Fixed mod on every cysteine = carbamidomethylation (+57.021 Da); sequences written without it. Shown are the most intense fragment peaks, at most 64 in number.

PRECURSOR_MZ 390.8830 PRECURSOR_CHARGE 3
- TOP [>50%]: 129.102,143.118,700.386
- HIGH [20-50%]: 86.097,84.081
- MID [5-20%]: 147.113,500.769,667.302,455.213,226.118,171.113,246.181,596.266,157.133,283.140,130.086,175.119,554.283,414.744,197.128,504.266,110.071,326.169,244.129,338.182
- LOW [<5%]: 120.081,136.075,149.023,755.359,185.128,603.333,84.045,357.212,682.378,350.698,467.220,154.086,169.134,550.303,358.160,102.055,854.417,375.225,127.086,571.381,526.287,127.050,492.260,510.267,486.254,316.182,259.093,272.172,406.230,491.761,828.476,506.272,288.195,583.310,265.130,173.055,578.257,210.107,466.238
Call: AVGDKPVEEVK, probability 0.99
PTMs: none | Molecular formula: C51H87N13O18 | Precursor mass error: -1.7 ppm | Share of listed intensity explained: 72% | Backbone bonds with an ion: 9 of 10 | Protein's organism: Amycolatopsis mediterranei | Order not fixed by the main ion series: G3-D4
Fragment matches: {"84.045": "imm. E-H2O", "84.081": "imm. K-NH3", "102.055": "imm. E", "129.102": "y1-H2O", "130.086": "y1-NH3", "143.118": "a2", "147.113": "y1", "169.134": "int PV-CO", "171.113": "b2", "173.055": "int GD", "197.128": "int PV", "244.129": "int DK", "246.181": "y2", "259.093": "int EE", "326.169": "int PVE", "350.698": "y6++", "357.212": "y3-H2O", "358.160": "int VEE", "375.225": "y3", "406.230": "y7-NH3++", "414.744": "y7++", "455.213": "int PVEE", "486.254": "y4-H2O", "491.761": "y9-H2O++", "492.260": "y9-NH3++", "500.769": "y9++", "504.266": "y4", "550.303": "y10++", "554.283": "int PVEEV", "603.333": "y5", "682.378": "y6-H2O", "700.386": "y6", "828.476": "y7"}

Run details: Sample from Amycolatopsis mediterranei S699. Recorded for this sample: material: cells. Digestion was done with trypsin. Instrument of acquisition: Q Exactive.